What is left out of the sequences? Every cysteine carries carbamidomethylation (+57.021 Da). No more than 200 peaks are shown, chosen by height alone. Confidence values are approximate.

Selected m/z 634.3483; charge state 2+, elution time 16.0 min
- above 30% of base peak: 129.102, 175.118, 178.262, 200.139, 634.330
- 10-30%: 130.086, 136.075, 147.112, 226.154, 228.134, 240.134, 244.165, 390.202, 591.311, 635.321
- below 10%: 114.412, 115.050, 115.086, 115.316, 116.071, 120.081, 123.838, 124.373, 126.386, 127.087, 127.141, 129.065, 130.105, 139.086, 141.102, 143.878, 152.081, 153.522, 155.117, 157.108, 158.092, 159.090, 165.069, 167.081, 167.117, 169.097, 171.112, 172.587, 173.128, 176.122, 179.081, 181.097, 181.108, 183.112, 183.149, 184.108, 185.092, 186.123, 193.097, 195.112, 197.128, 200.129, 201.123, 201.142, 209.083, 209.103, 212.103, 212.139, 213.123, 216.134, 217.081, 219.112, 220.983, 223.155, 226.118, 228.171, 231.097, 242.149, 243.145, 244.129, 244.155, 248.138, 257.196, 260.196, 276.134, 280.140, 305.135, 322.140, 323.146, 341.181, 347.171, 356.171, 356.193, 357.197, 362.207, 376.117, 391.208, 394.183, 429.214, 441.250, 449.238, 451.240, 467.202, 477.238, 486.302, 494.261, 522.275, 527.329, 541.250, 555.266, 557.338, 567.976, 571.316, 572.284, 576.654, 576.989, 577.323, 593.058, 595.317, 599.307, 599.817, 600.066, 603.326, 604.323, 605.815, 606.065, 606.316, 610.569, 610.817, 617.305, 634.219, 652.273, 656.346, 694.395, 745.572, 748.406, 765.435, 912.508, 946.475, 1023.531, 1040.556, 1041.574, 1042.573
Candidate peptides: {"NIQFAHANKPK": "firm"}
Modifications: none
Molecular formula: C57H90N18O15
Calculated monoisotopic mass: 1266.6833 Da
Precursor mass error: -1.0 ppm
Backbone bonds with an ion: 9 of 10
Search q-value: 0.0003
Taxon: Homo sapiens
Observed mass: 1266.682 Da
Fragment annotation: {"147.112": "y1", "244.165": "y2", "486.302": "y4", "557.338": "y5", "694.395": "y6", "765.435": "y7", "912.508": "y8", "1040.556": "y9", "577.323": "y10++", "228.134": "b2", "356.193": "b3", "129.102": "y1-H2O", "130.086": "y1-NH3", "226.154": "y2-H2O", "748.406": "y7-NH3", "1023.531": "y9-NH3", "347.171": "b6-H2O++", "200.139": "a2", "280.140": "internal-AHA", "323.146": "internal-HAN", "356.171": "internal-FAH", "394.183": "internal-AHAN", "451.240": "internal-HANK", "120.081": "imm(F)", "130.105": "y1-H2O 13C", "201.142": "a2 13C", "357.197": "b3 13C"}

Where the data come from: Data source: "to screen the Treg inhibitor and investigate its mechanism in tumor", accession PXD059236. The sample originates from Homo sapiens. Experimental condition: strain: HEK293T expressing RUNX1-Clu-Myc; genotype: overexpression of RUNX1-Clu-Myc; treatment: MG132 then Lanatoside C; dose: MG132 5 µM; time: MG132 1 h, then Lanatoside C 6 h. Digest: trypsin. Spectra were recorded on Orbitrap Fusion Lumos using HCD fragmentation.